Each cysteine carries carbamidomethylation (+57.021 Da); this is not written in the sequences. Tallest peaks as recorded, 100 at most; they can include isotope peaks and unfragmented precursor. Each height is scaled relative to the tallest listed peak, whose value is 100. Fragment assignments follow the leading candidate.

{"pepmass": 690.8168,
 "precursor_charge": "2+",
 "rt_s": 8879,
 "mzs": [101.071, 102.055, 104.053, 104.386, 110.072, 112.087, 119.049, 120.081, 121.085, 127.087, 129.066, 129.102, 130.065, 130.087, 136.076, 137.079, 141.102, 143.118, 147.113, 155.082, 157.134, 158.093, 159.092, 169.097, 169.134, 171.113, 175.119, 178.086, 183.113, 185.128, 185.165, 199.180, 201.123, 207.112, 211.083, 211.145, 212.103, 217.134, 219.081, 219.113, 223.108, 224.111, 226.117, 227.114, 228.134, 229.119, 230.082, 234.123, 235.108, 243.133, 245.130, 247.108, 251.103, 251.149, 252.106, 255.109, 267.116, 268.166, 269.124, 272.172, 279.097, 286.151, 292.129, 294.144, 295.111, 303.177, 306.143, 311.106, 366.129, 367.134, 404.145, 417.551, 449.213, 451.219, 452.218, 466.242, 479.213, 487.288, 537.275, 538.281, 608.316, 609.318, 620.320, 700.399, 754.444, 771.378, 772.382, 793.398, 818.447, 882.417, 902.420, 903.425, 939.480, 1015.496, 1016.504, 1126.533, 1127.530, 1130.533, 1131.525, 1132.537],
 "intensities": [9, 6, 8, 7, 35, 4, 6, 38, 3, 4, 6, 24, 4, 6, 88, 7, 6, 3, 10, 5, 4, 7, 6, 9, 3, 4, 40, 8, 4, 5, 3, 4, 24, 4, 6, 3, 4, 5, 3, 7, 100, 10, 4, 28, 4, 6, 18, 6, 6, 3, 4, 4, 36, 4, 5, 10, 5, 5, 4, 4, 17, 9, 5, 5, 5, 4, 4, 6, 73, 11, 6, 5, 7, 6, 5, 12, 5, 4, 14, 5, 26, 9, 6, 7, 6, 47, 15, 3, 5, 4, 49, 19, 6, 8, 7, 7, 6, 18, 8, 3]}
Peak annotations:
ion	m/z
y1+	175.119
y2+	303.177
y3+	466.242
y4+	537.275
y5+	608.316
y6+	771.378
y7+	902.420
y8+	1015.496
y9+	1130.533
b2+	251.103
b3+	366.129
b4+	479.213
y1-NH3+	158.093
y2-NH3+	286.151
y3-NH3+	449.213
a2+	223.108
a4+	451.219
int. DI-CO	201.123
int. YA-CO	207.112
int. DI	229.119
int. YA	235.108
int. IM	245.130
int. MY-CO	267.116
int. YD	279.097
int. YQ	292.129
int. MY	295.111
int. YAA	306.143
imm Q	101.071
imm M	104.053
imm R-NH3	112.087
imm Y	136.076
imm Y isotope	137.079
a2+ isotope	224.111
b2+ isotope	252.106
b3+ isotope	367.134
y4+ isotope	538.281
y5+ isotope	609.318
y6+ isotope	772.382
y7+ isotope	903.425
y8+ isotope	1016.504
What it could be:
1. SYDIMYAAYQR, 0.99
Modified residues: none
Chemical formula: C62H89N15O19S
Error: +0.8 ppm
Matched intensity: 63%
Backbone bonds with an ion: 9 of 10
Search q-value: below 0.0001
From protein: Proline--tRNA ligase (proS, Q7WFN9)
Neutral mass: 1379.619 Da
Order taken from the database: S1-Y2

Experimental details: The analysed material came from Bordetella bronchiseptica. The sample: material: cells; medium: Stainer-Scholte medium. Enzyme: trypsin. Recorded on Q Exactive.